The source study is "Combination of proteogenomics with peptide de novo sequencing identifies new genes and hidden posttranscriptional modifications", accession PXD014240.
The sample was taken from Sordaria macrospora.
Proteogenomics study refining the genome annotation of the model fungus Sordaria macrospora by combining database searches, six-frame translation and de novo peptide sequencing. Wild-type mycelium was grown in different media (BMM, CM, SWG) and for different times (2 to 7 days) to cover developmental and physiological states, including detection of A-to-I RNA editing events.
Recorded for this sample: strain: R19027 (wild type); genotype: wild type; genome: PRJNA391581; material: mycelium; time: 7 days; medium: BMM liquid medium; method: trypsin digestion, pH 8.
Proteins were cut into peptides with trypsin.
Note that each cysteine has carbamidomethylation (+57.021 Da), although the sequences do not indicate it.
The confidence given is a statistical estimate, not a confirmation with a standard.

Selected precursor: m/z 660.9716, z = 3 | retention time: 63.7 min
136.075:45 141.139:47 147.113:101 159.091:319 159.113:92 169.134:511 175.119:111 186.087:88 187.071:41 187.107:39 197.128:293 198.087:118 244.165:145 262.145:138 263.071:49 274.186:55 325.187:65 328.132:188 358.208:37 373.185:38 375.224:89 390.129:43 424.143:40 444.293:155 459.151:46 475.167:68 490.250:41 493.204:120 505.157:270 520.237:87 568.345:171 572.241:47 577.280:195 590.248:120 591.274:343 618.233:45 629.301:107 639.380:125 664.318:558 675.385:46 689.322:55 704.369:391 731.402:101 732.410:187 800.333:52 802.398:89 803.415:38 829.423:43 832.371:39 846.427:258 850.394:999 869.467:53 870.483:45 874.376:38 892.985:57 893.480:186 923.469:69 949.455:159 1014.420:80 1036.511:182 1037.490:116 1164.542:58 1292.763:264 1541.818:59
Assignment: ANNTDMGLGASVWSSDLDK 99%
Modified residues: none | Explained intensity: 36% | Bonds covered: 12 of 18 | From protein: aldehyde dehydrogenase (NAD(+)) (SMACR_07270, A0A8S8ZUA3) | Protein's organism: Sordaria macrospora | Measured neutral mass: 1979.893 Da
Marked peaks:
y1: 147.113
y2: 262.145
y3: 375.224
y4: 490.250
y5: 577.280
y6: 664.318
y7: 850.394
y8: 949.455
y9: 1036.511
y11: 1164.542
b2: 186.087
b9: 874.376
y7-H2O: 832.371
b8-NH3: 800.333
b11-H2O: 1014.420
internal SVW: 373.185
immonium W: 159.091